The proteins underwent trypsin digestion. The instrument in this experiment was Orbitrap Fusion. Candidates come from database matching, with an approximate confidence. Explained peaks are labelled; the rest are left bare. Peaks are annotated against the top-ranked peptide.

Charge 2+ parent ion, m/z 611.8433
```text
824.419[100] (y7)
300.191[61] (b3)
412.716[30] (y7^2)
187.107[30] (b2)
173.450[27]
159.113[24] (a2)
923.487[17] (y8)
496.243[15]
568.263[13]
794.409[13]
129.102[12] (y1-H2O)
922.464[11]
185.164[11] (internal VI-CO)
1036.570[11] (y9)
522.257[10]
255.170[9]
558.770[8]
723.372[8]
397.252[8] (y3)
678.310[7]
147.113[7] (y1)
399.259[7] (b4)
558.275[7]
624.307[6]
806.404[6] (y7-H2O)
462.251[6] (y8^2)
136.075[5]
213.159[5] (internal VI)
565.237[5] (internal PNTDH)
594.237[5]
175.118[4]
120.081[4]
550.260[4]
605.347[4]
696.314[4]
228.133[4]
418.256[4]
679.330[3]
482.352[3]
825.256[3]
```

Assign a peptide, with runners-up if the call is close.
SVIVPNTDHLK
Confidence: 0.99
Could also be: -

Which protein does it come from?
UPF0597 protein WMQ36_21230 (WMQ36_21230, A0ABV1DAV3, Enterocloster hominis), residues 63 to 73.